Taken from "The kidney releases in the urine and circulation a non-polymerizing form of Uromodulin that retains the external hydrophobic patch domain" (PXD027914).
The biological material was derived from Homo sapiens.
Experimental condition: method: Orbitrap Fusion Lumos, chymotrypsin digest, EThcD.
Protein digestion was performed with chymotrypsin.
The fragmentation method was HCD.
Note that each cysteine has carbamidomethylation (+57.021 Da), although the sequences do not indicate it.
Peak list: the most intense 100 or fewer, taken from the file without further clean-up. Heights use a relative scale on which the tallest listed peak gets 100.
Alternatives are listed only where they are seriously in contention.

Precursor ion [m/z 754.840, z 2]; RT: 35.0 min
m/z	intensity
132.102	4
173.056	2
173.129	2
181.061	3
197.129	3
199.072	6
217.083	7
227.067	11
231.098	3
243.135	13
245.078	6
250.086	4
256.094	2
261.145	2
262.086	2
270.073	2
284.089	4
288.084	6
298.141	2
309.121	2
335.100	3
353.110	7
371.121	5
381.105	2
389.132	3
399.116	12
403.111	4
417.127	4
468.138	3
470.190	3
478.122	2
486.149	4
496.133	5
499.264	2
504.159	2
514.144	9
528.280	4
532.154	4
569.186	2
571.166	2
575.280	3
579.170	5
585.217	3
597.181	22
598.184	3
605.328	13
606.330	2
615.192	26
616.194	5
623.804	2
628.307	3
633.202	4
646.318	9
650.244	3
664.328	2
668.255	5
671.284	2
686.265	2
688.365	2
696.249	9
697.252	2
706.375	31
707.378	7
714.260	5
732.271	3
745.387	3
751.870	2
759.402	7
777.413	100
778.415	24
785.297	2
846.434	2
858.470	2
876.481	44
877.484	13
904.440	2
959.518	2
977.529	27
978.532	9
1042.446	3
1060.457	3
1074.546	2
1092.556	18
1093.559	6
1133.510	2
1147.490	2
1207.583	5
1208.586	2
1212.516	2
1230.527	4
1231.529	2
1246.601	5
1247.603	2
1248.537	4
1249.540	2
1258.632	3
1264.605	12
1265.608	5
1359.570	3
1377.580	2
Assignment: EDGDDTVATRSTEL
Estimated confidence: 99%
Mods: none | Formula: C59H97N17O29 | Calculated monoisotopic mass: 1507.6638 Da | Matched intensity: 76% | Bond coverage: 12 of 13 | Source protein: Phosphatidylcholine-sterol acyltransferase (LCAT, P04180) | Location: 366-379 | Species: Homo sapiens | Observed mass: 1507.665 Da | Order taken from the database: E1-D2
Peak labels: 777.41: y7+, 876.48: y8+, 706.38: y6+, 977.53: y9+, 615.19: b6-H2O+, 778.42: y7+ 13C, 1092.56: y10+, 605.33: y5+, 243.14: y2-H2O+, 877.48: y8+ 13C, 1264.61: y12+, 399.12: b4-H2O+, 227.07: b2-H2O+, 978.53: y9+ 13C, 514.14: b5-H2O+, 217.08: a2+, 707.38: y6+ 13C, 759.40: y7-H2O+, 1093.56: y10+ 13C, 245.08: b2+, 288.08: internal-DGD, 1265.61: y12+ 13C, 714.26: b7-H2O+, 1246.60: y12-H2O+, 1207.58: y11+, 616.19: b6-H2O+ 13C, 1248.54: b12+, 633.20: b6+, 284.09: b3-H2O+, 1230.53: b12-H2O+, 403.11: internal-DGDD, 532.15: b5+, 132.10: y1+, 417.13: b4+, 1060.46: b10+, 231.10: internal-TE, 389.13: a4+, 1359.57: b13-H2O+, 1042.45: b10-H2O+, 732.27: b7+, 606.33: y5+ 13C, 858.47: y8-H2O+, 173.06: internal-DG, 261.15: y2+, 504.16: a5+, 1074.55: y10-H2O+, 1249.54: b12+ 13C, 1208.59: y11+ 13C, 623.80: y12-H2O++, 1147.49: b11+, 1231.53: b12-H2O+ 13C, 785.30: b8-H2O+, 959.52: y9-H2O+, 688.37: y6-H2O+, 1247.60: y12-H2O+ 13C, 1377.58: b13+